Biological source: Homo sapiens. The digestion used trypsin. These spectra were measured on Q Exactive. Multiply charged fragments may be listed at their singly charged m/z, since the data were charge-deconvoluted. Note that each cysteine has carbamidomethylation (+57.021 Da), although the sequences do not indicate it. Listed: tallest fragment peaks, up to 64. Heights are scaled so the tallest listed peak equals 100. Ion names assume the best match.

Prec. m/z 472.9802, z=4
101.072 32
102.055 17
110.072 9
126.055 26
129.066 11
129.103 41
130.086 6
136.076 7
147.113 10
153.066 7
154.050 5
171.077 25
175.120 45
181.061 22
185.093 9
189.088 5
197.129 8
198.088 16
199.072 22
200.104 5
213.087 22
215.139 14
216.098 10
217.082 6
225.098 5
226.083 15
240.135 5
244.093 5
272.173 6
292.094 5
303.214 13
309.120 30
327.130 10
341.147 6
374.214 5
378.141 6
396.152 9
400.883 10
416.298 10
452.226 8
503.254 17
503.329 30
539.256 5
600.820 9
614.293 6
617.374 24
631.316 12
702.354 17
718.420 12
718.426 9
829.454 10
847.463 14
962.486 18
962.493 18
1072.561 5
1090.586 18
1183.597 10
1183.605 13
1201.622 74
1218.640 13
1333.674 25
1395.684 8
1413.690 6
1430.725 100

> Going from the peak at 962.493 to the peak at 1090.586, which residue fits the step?
gap=128.093; residue=lysine (K); residue mass=128.095

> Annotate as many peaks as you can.
y_1 at 175.120; y_2 at 303.214; y_3 at 416.298; y_4 at 503.329; y_5 at 617.374; y_6 at 718.420; y_7 at 847.463; y_8 at 962.493; y_9 at 1090.586; y_10 at 1218.640; y_11 at 1333.674; y_12 at 1430.725; b_2 at 217.082; y_7-H2O at 829.454; y_10-NH3 at 1201.622; y_10-H2O++ at 600.820; y_12-NH3 at 1413.690; b_2-H2O at 199.072; b_3-H2O at 327.130; a_1 at 102.055; a_2 at 189.088; internal PD-CO at 185.093; internal SQ-H2O at 198.088; internal PD at 213.087; internal SQ at 216.098; internal DQ at 244.093; internal PDQ at 341.147; imm(Q) at 101.072

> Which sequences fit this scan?
ESQNPDQKDETNSIKR (very high, 99%)

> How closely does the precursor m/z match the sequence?
Compared with the calculated m/z (472.9803), the error amounts to -0.3 ppm.

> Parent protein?
MAX gene-associated protein (MGA, Q8IWI9), residues 1971 to 1986.